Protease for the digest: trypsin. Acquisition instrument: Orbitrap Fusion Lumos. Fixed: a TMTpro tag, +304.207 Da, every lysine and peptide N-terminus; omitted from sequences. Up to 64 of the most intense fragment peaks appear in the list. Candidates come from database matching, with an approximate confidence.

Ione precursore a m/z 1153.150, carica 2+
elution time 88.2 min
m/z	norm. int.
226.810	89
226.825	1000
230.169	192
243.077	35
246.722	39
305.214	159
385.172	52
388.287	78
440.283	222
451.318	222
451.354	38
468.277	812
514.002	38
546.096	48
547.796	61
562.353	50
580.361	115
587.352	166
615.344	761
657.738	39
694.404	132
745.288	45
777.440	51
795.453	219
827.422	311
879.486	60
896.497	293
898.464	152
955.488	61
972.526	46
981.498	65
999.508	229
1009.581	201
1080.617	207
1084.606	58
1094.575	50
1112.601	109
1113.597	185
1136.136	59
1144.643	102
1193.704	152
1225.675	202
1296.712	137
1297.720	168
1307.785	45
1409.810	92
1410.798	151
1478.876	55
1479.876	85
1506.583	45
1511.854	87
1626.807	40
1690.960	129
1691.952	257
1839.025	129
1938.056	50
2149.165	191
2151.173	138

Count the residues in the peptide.
Residues: 15.

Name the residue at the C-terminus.
K, that is, lysine.

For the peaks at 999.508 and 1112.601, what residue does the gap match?
Spacing 113.093 -> leucine or isoleucine (L/I), residue mass 113.084.

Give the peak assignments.
y1+ at 451.318 | y2+ at 580.361 | y3+ at 694.404 | y4+ at 795.453 | y5+ at 896.497 | y6+ at 1009.581 | y7+ at 1080.617 | y8+ at 1193.704 | y11+ at 1478.876 | y13+ at 1690.960 | b1+ at 468.277 | b2+ at 615.344 | b4+ at 827.422 | b5+ at 898.464 | b6+ at 999.508 | b7+ at 1112.601 | b8+ at 1225.675 | b9+ at 1296.712 | b10+ at 1409.810 | y2-H2O+ at 562.353 | y4-H2O+ at 777.440 | b6-H2O+ at 981.498 | b7-H2O+ at 1094.575 | a1+ at 440.283 | a2+ at 587.352 | prec-NH3++ at 1144.643 | internal-PDAT at 385.172 | intact tag at 305.214 | b9+ 13C at 1297.720 | y11+ 13C at 1479.876 | y13+ 13C at 1691.952

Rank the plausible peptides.
1) YFPDATILALTTNEK, 99%